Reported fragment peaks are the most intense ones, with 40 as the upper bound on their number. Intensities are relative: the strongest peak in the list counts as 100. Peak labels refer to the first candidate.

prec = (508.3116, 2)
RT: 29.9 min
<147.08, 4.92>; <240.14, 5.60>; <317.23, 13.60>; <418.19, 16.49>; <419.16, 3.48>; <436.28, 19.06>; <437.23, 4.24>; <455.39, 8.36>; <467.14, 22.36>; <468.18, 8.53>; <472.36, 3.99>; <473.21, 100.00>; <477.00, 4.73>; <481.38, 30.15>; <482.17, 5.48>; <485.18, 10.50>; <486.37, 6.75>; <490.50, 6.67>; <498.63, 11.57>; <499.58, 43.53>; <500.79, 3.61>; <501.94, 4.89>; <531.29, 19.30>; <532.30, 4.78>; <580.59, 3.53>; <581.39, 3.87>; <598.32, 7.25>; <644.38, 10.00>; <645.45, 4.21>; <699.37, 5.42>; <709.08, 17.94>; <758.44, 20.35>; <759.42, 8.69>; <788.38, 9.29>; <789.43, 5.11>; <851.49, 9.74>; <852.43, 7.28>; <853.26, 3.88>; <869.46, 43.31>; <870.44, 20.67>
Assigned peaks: 147.08 (y_1 +K), 317.23 (y_3 +GI), 418.19 (y_4 +T), 531.29 (y_5 +I), 644.38 (y_6 +L), 758.44 (y_7 +N), 436.28 (y_8++ +I), 485.18 (b_5), 598.32 (b_6 +I), 699.37 (b_7 +T), 869.46 (b_9 +GI), 240.14 (b_3-H2O), 467.14 (b_5-H2O), 581.39 (b_6-NH3), 851.49 (b_9-H2O), 499.58 (parent-H2O++), 419.16 (y_4 iso1), 532.30 (y_5 iso1), 645.45 (y_6 iso1), 759.42 (y_7 iso1), 870.44 (b_9 iso1)
Ranked matches: {"GSINLITGIK": "99%"}
Modified residues: none | Molecular formula: C45H82N12O14 | Theoretical neutral mass: 1014.6073 Da | Precursor error: +1.3 ppm | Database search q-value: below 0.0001 | Taxon: Eubacterium limosum | Measured neutral mass: 1014.609 Da | Stretches of unproven order: G1-S2, G8-I9

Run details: The sample derives from Eubacterium limosum. Experimental condition: strain: ATCC 8486; genome: CP019962.1; material: cells; treatment: gamma-butyrobetaine as growth substrate; dose: 50 mM; medium: defined anaerobic low salt medium. The digestion used trypsin. MS/MS acquired on Orbitrap Fusion. Fragment m/z values are accurate only to about 0.5.